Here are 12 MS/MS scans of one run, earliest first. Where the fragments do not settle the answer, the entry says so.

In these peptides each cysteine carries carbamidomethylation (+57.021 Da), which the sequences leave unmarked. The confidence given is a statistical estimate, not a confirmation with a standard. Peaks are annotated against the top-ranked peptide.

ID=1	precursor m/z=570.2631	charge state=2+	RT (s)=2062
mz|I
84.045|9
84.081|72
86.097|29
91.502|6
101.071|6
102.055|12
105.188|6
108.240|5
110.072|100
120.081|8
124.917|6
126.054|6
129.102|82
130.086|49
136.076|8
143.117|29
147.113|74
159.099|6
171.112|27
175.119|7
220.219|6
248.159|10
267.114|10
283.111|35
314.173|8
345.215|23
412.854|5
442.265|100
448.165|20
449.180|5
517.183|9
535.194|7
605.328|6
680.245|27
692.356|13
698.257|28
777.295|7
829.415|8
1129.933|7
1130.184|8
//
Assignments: 147.113: y1 | 248.159: y2 | 345.215: y3 | 442.265: y4 | 605.328: y5 | 692.356: y6 | 829.415: y7 | 448.165: b3 | 535.194: b4 | 698.257: b5 | 129.102: y1-H2O | 130.086: y1-NH3 | 517.183: b4-H2O | 680.245: b5-H2O | 777.295: b6-H2O | 283.111: a2 | 84.081: K-NH3 immonium | 110.072: H immonium | 120.081: F immonium | 136.076: Y immonium
Likeliest peptide: M[Dioxidation]FHSYPPTK (85%)
Matched intensity: 77% | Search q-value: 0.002 | From protein: Hemoglobin alpha, subunit D (HBAD, A0A674HCY7) | Location: 32-40

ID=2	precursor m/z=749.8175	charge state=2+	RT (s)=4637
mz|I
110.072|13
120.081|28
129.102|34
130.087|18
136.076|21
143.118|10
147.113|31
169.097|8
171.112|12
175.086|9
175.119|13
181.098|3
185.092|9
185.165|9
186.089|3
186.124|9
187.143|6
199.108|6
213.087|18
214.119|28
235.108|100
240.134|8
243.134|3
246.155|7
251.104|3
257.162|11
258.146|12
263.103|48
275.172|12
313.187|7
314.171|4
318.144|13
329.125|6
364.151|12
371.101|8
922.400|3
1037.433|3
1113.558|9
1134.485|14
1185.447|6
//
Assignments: 147.113: y1 | 275.172: y2 | 263.103: b2 | 364.151: b3 | 129.102: y1-H2O | 130.087: y1-NH3 | 257.162: y2-H2O | 258.146: y2-NH3 | 235.108: a2 | 171.112: internal TP-CO | 181.098: internal TP-H2O | 185.092: internal PD-CO | 199.108: internal TP | 213.087: internal PD | 120.081: F immonium
Likeliest peptide: DFTPDCQAAW[Dioxidation]QK (35%)

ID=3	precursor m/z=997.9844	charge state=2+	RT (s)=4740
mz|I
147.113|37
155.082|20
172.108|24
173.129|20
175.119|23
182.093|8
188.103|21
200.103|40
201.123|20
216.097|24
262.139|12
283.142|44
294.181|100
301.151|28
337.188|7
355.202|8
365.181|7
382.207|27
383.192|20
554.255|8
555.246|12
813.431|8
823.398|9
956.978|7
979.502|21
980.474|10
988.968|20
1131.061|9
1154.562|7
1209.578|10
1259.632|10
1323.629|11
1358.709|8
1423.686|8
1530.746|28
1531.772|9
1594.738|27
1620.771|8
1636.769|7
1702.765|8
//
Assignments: 147.113: y1 | 294.181: y2 | 823.398: y7 | 979.502: y8 | 1209.578: y10 | 1323.629: y11 | 1594.738: y14 | 200.103: b2 | 301.151: b3 | 1259.632: y11-CH4SO | 1358.709: y12-CH4SO | 1530.746: y14-CH4SO | 182.093: b2-H2O | 283.142: b3-H2O | 382.207: b4-H2O | 383.192: b4-NH3 | 554.255: b6-H2O | 555.246: b6-NH3 | 172.108: a2 | 988.968: precursor-NH3++ | 155.082: internal PG | 173.129: internal TV-CO | 188.103: internal NT-CO | 201.123: internal TV | 216.097: internal NT
Likeliest peptide: QATVGDVNTERPGM[Oxidation]LDFK selected as M+1 (70%); alternatively QATVGDVNTERP[Oxidation]GMLDFK selected as M+1 (30%)
The doubt is over which residue is modified.

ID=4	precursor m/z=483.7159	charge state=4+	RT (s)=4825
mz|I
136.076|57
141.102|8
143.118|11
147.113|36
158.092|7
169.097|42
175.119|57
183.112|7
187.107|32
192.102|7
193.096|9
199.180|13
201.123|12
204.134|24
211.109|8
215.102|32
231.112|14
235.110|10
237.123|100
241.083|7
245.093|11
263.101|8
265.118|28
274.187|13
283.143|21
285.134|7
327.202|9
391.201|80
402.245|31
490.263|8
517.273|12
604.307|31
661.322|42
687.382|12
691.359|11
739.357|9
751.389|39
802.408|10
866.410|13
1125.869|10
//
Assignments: 175.119: y1 | 274.187: y2 | 402.245: y3 | 517.273: y4 | 604.307: y5 | 661.322: y6 | 265.118: b2 | 158.092: y1-NH3 | 237.123: a2 | 263.101: internal FD | 285.134: internal HF | 136.076: Y immonium
Likeliest peptide: TYFPHFDM[Oxidation]SQGSDQVR selected as M+1 (80%)

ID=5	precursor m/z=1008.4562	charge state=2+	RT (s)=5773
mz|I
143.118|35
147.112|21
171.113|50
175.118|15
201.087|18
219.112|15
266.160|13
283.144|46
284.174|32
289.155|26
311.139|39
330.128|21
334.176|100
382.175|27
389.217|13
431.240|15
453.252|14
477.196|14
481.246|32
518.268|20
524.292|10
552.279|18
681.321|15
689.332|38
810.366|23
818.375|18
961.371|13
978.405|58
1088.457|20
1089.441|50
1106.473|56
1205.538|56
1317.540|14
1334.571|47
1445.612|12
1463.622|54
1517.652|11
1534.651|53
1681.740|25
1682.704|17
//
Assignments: 147.112: y1 | 284.174: y2 | 431.240: y3 | 518.268: y4 | 689.332: y6 | 818.375: y7 | 978.405: y8 | 1106.473: y9 | 1205.538: y10 | 1334.571: y11 | 1463.622: y12 | 1534.651: y13 | 1681.740: y14 | 171.113: b2 | 334.176: b3 | 481.246: b4 | 552.279: b5 | 681.321: b6 | 810.366: b7 | 266.160: y2-H2O | 961.371: y8-NH3 | 1088.457: y9-H2O | 1089.441: y9-NH3 | 1317.540: y11-NH3 | 1445.612: y12-H2O | 1517.652: y13-NH3 | 143.118: a2 | 453.252: a4 | 201.087: internal AE | 219.112: internal FA | 283.144: internal YF-CO | 311.139: internal YF | 330.128: internal AEE | 382.175: internal YFA | 477.196: internal FAEE
Likeliest peptide: AVYFAEEVQCEGNSFHK selected as M+1 (99%)
Matched intensity: 93% | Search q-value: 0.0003 | From protein: Cysteine and glycine-rich protein 1 (CSRP1, A0A674GZ97) | Location: 30-46

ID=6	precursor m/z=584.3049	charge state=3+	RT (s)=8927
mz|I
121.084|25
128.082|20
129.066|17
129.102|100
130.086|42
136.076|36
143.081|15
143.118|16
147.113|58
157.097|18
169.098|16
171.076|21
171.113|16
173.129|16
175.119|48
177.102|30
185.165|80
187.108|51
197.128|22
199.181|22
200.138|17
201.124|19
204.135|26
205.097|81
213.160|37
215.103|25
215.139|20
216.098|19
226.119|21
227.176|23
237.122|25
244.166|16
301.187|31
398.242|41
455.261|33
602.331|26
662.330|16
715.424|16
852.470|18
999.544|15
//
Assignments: 147.113: y1 | 204.135: y2 | 301.187: y3 | 398.242: y4 | 455.261: y5 | 602.331: y6 | 852.470: y8 | 999.544: y9 | 205.097: b2 | 129.102: y1-H2O | 130.086: y1-NH3 | 187.108: y2-NH3 | 177.102: a2
Likeliest peptide: FGVGTTSTFHLFGPPGK selected as M+1 (99%)
Matched intensity: 46% | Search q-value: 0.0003 | From protein: Ovotransferrin (TF, H0Z885) | Location: 293-309

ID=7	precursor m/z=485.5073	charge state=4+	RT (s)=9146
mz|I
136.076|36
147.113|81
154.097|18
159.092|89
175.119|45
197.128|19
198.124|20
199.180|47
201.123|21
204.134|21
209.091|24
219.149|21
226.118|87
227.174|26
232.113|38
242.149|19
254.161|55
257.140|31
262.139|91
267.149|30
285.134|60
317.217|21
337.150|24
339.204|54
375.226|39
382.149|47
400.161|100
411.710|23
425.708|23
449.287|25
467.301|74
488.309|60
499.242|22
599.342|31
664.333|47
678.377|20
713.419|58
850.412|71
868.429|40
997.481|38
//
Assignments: 147.113: y1 | 262.139: y2 | 375.226: y3 | 488.309: y4 | 713.419: y6 | 254.161: b2 | 664.333: b5 | 850.412: b6 | 425.708: b6++ | 997.481: b7 | 499.242: b7++ | 599.342: y5-NH3 | 198.124: internal PQ-CO | 199.180: internal LI-CO | 226.118: internal PQ | 227.174: internal LI | 242.149: internal QL | 339.204: internal PQL | 159.092: W immonium
Likeliest peptide: RPHSWWFVEPQLIDK selected as M+1 (99%)
Matched intensity: 57% | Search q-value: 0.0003 | From protein: Endonuclease domain-containing 1 protein-like (LOC100228705, A0A674GWG4) | Location: 85-99

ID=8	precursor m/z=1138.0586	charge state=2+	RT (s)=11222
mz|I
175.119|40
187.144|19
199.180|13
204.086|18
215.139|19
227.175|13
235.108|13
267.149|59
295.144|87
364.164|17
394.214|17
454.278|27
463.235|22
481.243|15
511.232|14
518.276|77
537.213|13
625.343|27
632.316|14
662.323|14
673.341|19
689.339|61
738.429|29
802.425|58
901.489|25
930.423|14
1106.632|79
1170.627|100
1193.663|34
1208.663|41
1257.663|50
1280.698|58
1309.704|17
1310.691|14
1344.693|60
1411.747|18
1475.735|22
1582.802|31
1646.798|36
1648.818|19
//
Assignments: 175.119: y1 | 518.276: y4 | 632.316: y5 | 689.339: y6 | 802.425: y7 | 901.489: y8 | 1170.627: y11 | 1257.663: y12 | 1344.693: y13 | 1475.735: y14 | 1646.798: y16 | 295.144: b2 | 394.214: b3 | 481.243: b4 | 930.423: b8 | 454.278: y4-CH4SO | 625.343: y6-CH4SO | 738.429: y7-CH4SO | 1106.632: y11-CH4SO | 1193.663: y12-CH4SO | 1280.698: y13-CH4SO | 1582.802: y16-CH4SO | 463.235: b4-H2O | 267.149: a2 | 235.108: internal SF
Likeliest peptide: FFVSFGNMSSPTAVLGNPM[Oxidation]VR selected as M+1 (90%); alternatively FFVSFGNMSSPTAVLGNP[Oxidation]MVR selected as M+1 (5%)
The doubt is over which residue is modified.
Matched intensity: 80% | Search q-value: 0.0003

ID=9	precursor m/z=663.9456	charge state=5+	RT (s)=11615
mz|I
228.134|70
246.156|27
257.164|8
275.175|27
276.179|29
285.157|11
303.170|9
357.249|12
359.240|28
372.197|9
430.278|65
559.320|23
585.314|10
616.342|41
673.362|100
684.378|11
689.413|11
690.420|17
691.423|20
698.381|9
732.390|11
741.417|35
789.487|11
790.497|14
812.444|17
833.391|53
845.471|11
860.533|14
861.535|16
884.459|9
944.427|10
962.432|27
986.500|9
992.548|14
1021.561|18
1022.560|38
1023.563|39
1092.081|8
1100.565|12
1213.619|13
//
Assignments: 246.156: y2 | 359.240: y3 | 430.278: y4 | 559.320: y5 | 616.342: y6 | 673.362: y7 | 833.391: y8 | 962.432: y9 | 228.134: b2 | 1213.619: b10 | 1092.081: b19++ | 944.427: y9-H2O
Likeliest peptide: VQWTAEEKQLITGLWGKVN[Deamidated]VAECGGEALAR selected as M+1 (55%); alternatively VQWTAEEKQLITGLWGKVNVAECGGEALAR selected as M+2 (35%)
Deamidation and a 13C precursor both add about 1 Da.

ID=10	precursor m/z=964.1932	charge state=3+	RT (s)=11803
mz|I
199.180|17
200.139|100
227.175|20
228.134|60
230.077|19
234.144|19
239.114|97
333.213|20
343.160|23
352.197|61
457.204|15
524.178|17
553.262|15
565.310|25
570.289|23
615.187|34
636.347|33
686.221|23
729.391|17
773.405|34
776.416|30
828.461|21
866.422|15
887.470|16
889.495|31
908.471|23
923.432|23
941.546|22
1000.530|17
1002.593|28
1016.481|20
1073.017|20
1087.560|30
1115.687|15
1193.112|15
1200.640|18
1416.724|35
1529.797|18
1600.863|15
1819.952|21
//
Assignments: 234.144: y2 | 333.213: y3 | 776.416: y7 | 889.495: y8 | 1002.593: y9 | 1115.687: y10 | 1819.952: y16 | 239.114: b2 | 352.197: b3 | 729.391: b6 | 828.461: b7 | 941.546: b8 | 887.470: b15++ | 1000.530: b17++
Likeliest peptide: THLYTLVLKPDDTFEILIDQTVVSK selected as M+2 (99%)
Matched intensity: 38% | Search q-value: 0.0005 | From protein: Calmegin (CLGN, A0A674H5G8) | Location: 761-785

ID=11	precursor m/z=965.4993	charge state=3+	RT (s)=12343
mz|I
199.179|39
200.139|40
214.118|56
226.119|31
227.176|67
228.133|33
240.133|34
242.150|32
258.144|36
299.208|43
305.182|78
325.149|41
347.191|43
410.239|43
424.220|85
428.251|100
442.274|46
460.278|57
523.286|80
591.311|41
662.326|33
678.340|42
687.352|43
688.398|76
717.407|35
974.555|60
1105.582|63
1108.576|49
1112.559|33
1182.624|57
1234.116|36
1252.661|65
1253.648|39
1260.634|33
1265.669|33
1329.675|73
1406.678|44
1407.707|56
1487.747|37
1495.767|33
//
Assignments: 347.191: y3 | 460.278: y4 | 717.407: y7 | 974.555: y10 | 1105.582: y11 | 1252.661: y12 | 1495.767: y14 | 299.208: b3 | 428.251: b4 | 591.311: b5 | 678.340: b6 | 258.144: y2-H2O | 442.274: y4-H2O | 410.239: b4-H2O | 242.150: internal AVA
Likeliest peptide: LGKEYSPEVHSAVDKFMSAVASVLAEK selected as M+2 (90%)
Matched intensity: 38% | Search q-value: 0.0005 | From protein: Hemoglobin alpha, subunit D (HBAD, B5FXM1) | Location: 113-139

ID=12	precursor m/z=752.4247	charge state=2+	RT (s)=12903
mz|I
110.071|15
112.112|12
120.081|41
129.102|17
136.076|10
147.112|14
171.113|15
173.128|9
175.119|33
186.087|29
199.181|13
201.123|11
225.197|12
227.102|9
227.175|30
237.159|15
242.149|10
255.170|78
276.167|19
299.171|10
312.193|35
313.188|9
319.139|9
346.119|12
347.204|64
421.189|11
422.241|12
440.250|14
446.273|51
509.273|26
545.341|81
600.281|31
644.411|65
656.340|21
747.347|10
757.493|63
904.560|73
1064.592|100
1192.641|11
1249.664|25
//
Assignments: 175.119: y1 | 276.167: y2 | 347.204: y3 | 446.273: y4 | 545.341: y5 | 644.411: y6 | 757.493: y7 | 904.560: y8 | 1064.592: y9 | 1192.641: y10 | 1249.664: y11 | 255.170: b2 | 312.193: b3 | 440.250: b4 | 600.281: b5 | 747.347: b6 | 237.159: b2-H2O | 422.241: b4-H2O | 227.175: a2 | 171.113: internal LG | 186.087: internal GQ | 299.171: internal LGQ | 346.119: internal GQC | 421.189: internal CFL | 120.081: F immonium
Likeliest peptide: [Formyl]-LLGQCFLVVVATR (85%)
Matched intensity: 82% | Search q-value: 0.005

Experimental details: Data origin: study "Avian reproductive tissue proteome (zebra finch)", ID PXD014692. organism=Taeniopygia guttata. The sample: run type: fraction series; extract: RIPA buffer protein extract, SDS-PAGE in-gel tryptic digest. Cleaved with trypsin. Instrument: Q Exactive; fragmentation: HCD.